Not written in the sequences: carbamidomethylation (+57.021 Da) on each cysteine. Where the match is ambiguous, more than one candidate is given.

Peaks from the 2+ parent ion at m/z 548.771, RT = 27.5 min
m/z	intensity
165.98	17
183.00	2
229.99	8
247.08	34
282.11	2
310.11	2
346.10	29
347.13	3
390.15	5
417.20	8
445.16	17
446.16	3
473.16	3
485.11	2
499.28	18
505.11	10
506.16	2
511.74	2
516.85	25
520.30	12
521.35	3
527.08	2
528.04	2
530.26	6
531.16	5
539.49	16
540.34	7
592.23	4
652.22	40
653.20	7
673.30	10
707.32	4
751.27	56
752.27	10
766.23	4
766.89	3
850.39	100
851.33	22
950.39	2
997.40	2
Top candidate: VM[+15.9949]VVFDNEK
Match confidence: 0.99
Mods: oxidation on M2 | Formula: C48H77N11O16S | Theoretical neutral mass: 1095.5270 Da | Intensity explained: 77% | Bonds covered: 7 of 8 | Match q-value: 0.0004 | Measured neutral mass: 1095.527 Da | Stretches of unproven order: N7-E8
Peak assignments: {"229.99": "b2-NH3+", "247.08": "b2+", "346.10": "b3+", "390.15": "y3+", "445.16": "b4+", "446.16": "b4+ isotope", "499.28": "y8++", "505.11": "y4+", "506.16": "y4+ isotope", "539.49": "precursor-H2O++", "592.23": "b5+", "652.22": "y5+", "653.20": "y5+ isotope", "707.32": "b6+", "751.27": "y6+", "752.27": "y6+ isotope", "850.39": "y7+", "851.33": "y7+ isotope", "950.39": "b8+", "997.40": "y8+"}

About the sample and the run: Sample details: run type: standard; material: synthetic tryptic peptide pool. Which instrument and fragmentation? Orbitrap Fusion ETD and CID. Low-resolution MS/MS; allow 0.5 m/z on fragment masses. Source: synthetic peptides.